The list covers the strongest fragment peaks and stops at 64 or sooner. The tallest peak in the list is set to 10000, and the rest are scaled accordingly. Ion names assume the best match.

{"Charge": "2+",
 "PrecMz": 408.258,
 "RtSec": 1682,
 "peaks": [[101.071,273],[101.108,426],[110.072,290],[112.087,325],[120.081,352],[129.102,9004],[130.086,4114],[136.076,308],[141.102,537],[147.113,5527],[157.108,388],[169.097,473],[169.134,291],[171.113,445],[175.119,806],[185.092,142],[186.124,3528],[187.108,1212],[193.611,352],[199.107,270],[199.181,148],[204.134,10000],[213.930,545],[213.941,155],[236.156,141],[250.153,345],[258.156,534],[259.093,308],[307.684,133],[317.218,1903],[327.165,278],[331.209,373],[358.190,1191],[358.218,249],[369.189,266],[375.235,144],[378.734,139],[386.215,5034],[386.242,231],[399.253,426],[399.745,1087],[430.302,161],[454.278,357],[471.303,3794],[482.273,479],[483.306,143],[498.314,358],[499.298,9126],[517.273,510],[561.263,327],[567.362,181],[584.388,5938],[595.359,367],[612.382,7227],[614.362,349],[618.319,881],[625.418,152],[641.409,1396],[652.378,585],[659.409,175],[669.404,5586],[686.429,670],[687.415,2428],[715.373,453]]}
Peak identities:
mz,ion
147.113,y1
204.134,y2
317.218,y3
430.302,y4
659.409,y6
258.156,b2
386.215,b3
499.298,b4
250.153,b4++
612.382,b5
669.404,b6
129.102,y1-H2O
130.086,y1-NH3
186.124,y2-H2O
187.108,y2-NH3
369.189,b3-NH3
482.273,b4-NH3
595.359,b5-NH3
652.378,b6-NH3
358.218,a3
471.303,a4
584.388,a5
641.409,a6
399.253,parent-H2O++
399.745,parent-NH3++
171.113,int(LG)
101.071,immonium Q
101.108,immonium K
112.087,immonium R-NH3
Suggested sequence: RTQLLGK - 99%
Calculated mass: 814.5025 Da | Share of listed intensity explained: 84% | Cleavages seen: 6 of 6 | Source protein: Phosphorylated adapter RNA export protein (Phax, Q9JJT9) | Protein positions: 317-323 | Protein's organism: Mus musculus | Precursor neutral mass: 814.501 Da | Order taken from the database: none

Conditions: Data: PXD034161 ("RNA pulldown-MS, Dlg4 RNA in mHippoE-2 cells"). Species sampled: Mus musculus. Sample conditions: strain: mHippoE-2; material: hippocampal cell line lysate; extract: RNA pulldown, streptavidin-agarose, biotin elution. enzyme=trypsin. Spectra were acquired on Q Exactive HF.